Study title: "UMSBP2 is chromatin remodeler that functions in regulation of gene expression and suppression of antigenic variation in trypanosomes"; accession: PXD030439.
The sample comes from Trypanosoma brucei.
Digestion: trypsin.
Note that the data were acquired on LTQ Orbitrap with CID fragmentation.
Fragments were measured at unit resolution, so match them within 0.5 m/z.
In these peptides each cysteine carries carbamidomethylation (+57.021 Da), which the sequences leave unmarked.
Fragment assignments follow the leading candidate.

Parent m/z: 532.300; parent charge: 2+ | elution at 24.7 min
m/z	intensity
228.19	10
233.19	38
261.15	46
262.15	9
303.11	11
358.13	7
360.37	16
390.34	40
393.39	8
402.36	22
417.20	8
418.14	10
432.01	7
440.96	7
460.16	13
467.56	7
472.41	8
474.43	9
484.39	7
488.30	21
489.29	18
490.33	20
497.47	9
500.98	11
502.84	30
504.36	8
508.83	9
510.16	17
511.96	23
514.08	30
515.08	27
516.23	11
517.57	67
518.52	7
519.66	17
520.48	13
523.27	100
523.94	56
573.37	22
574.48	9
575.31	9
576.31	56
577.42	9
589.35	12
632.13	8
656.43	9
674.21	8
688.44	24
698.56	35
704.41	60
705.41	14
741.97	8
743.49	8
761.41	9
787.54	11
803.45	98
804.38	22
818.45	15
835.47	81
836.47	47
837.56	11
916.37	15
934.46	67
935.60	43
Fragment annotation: [(303.11, "y3 +GAR"), (390.34, "y4 +S"), (489.29, "y5 +V"), (576.31, "y6 +S"), (704.41, "y7 +Q"), (803.45, "y8 +V"), (402.36, "y8++"), (261.15, "b2 +FI"), (360.37, "b3 +V"), (488.30, "b4 +Q"), (575.31, "b5 +S"), (761.41, "b7 +VS"), (818.45, "b8 +G"), (228.19, "y2-H2O"), (656.43, "b6-H2O"), (743.49, "b7-H2O"), (233.19, "a2"), (523.27, "precursor-H2O++"), (577.42, "y6 iso1"), (705.41, "y7 iso1"), (804.38, "y8 iso1")]
Sequences that fit:
1) FIVQSVSGAR (almost certain, 99%)
Modifications: none
Chemical formula: C47H78N14O14
Explained intensity: 42%
Bonds covered: 7 of 9
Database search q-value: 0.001
Taxon: Trypanosoma brucei
Observed mass: 1062.585 Da